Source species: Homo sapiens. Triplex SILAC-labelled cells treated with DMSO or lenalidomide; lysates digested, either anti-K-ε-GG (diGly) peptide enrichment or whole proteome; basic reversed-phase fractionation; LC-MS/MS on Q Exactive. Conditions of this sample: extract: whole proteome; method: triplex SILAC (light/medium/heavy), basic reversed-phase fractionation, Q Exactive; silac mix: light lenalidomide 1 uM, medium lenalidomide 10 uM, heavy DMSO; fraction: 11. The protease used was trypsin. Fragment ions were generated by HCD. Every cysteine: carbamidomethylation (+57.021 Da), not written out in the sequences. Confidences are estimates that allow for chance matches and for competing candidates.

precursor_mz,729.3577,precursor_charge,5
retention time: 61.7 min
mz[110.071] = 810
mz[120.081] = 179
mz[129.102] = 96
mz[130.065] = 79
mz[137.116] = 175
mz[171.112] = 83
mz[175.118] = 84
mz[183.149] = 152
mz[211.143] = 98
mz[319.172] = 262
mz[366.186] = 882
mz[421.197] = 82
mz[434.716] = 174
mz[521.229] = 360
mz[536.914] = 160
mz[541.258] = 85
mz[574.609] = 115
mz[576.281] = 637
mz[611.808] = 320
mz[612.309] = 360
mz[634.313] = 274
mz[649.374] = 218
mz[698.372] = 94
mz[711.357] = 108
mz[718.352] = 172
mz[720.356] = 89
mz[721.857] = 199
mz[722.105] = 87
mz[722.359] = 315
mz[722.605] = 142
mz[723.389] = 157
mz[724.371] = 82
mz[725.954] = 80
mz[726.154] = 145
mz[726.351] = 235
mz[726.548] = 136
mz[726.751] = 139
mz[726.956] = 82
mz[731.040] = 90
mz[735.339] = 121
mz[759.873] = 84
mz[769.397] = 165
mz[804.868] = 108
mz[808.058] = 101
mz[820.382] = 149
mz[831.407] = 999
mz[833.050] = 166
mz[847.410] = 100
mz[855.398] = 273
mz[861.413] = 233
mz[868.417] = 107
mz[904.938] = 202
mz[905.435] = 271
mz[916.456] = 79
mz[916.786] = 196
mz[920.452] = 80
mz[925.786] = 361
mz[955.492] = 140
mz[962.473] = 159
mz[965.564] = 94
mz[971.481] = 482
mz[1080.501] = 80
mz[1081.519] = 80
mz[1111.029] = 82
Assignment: LREACAHLRDPECLLVATDRDPWHPLSDGSR, 0.90
Modified residues: only the fixed ones; Monoisotopic mass: 3641.7580 Da; Precursor error: -1.6 ppm; Share of listed intensity explained: 67%; Measured neutral mass: 3641.752 Da
Fragment ions: 110.071 imm. H, 171.112 int(VA), 175.118 y1, 183.149 int(PL-CO), 211.143 int(PL), 319.172 y3, 366.186 y7++, 421.197 int(PWH), 434.716 y8++, 521.229 y5, 536.914 b13+++, 574.609 b14+++, 576.281 y10++, 611.808 b10++, 612.309 b15+++, 634.313 y6, 725.954 precursor-NH3^5, 726.154 precursor-NH3^5 isotope, 726.351 precursor-NH3^5 2nd isotope, 726.548 precursor-NH3^5 3rd isotope, 804.868 b13++, 820.382 b7-H2O, 831.407 b21+++, 855.398 y15++, 861.413 b14++, 868.417 y8, 904.938 y16++, 905.435 y16++ isotope, 925.786 b23+++, 971.481 b24+++, 1111.029 b19++